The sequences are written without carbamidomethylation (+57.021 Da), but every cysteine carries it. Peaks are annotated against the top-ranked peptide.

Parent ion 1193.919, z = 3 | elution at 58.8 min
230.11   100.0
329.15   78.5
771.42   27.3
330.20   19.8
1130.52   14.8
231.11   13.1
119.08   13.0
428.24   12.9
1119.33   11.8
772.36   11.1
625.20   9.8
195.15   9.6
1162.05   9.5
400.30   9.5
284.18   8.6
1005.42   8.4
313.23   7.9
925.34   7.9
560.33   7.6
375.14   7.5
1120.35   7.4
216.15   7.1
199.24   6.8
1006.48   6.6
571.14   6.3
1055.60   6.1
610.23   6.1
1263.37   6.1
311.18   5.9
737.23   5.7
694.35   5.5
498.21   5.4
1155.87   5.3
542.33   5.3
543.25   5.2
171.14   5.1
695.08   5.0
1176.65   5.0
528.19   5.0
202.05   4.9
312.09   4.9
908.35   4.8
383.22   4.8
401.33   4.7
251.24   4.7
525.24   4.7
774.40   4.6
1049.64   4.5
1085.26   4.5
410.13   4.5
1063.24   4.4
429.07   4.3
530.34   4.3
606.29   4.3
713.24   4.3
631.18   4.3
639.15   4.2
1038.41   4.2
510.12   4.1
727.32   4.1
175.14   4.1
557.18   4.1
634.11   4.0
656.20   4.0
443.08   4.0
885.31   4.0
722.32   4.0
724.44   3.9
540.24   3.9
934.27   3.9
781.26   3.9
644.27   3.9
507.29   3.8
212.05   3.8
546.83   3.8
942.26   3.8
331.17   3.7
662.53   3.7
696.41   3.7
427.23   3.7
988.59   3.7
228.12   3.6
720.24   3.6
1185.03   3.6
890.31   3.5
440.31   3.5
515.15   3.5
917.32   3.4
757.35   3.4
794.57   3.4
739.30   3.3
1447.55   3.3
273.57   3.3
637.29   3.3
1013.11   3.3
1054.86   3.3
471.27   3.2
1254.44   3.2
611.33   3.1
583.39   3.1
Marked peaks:
- y2, 284.18
- y4, 560.33
- y6, 771.42
- y8, 1005.42
- b2, 230.11
- b3, 329.15
- b4, 428.24
- b7, 757.35
- b10, 1055.60
- b2-H2O, 212.05
- b3-H2O, 311.18
- b5-NH3, 525.24
- a4, 400.30
- b4 isotope, 429.07
- y6 isotope, 772.36
- y8 isotope, 1006.48
Assignment: TQVVNNTNAISQANQNLANHAAADNPHPNYLHK (0.99)
Elemental formula: C151H235N51O51; Matched intensity: 40%; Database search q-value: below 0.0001; Protein: Putative virion structural protein 20 (SPN3US_0167, G5DER0); Location: 339-371; Protein's organism: Salmonella phage; Neutral mass: 3578.735 Da

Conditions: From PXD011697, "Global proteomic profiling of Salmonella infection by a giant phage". Species sampled: Salmonella phage SPN3US. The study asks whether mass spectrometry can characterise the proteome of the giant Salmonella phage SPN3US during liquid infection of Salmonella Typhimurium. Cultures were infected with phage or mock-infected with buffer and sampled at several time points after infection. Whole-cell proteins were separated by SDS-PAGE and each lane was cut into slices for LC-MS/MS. Conditions of this sample: material: cells; medium: M9CA medium with glucose. enzyme=trypsin. These spectra were measured on Orbitrap Fusion Lumos. Low-resolution MS/MS; allow 0.5 m/z on fragment masses.